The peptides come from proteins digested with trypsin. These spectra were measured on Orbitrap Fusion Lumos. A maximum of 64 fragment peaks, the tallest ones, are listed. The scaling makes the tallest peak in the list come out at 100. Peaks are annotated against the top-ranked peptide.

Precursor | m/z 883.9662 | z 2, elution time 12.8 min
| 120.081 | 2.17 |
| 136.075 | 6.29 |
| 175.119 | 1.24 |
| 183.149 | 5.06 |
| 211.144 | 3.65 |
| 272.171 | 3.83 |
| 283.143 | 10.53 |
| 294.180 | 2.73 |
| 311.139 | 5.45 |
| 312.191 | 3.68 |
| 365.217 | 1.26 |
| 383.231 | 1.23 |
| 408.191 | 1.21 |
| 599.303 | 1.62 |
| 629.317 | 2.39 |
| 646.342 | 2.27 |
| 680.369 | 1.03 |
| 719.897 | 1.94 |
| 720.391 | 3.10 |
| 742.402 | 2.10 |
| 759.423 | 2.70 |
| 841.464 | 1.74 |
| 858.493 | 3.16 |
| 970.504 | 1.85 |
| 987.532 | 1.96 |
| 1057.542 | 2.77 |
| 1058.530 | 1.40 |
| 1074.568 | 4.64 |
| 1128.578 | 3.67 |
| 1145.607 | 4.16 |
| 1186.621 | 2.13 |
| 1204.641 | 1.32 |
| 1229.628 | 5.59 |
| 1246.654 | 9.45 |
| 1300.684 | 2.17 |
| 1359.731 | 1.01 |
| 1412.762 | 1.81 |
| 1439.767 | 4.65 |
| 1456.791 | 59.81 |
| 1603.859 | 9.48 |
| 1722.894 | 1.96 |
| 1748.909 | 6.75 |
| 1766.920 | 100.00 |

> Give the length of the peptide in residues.
It has 15 residues.

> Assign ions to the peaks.
prec	1766.920
y13	1456.791
a2	283.143
y14	1603.859
y11	1246.654
imm(Y)	136.075
y11-NH3	1229.628
b2	311.139
internal-PL-CO	183.149
y13-NH3	1439.767
y9	1074.568
y10	1145.607
y2	272.171
internal-PLT	312.191
y10-NH3	1128.578
internal-PL	211.144
y7	858.493
y13-NH3++	720.391
y9-NH3	1057.542
internal-PLT-H2O	294.180
y6	759.423
y5-NH3	629.317
y5	646.342
imm(F)	120.081
y6-NH3	742.402
y8	987.532
y13-H2O++	719.897
y8-NH3	970.504
y7-NH3	841.464
internal-PLTASE	599.303
y1	175.119
internal-PLTA	383.231
b3	408.191
y12++	680.369
y12	1359.731

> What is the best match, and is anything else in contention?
{"YFPLTASEVLSMRPR": "99%"}

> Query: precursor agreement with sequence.
We calculate m/z 883.9665, so the error is -0.4 ppm.

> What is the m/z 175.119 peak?
At m/z 175.119 the ion is y1, which denotes the last residue (R), charge 1+.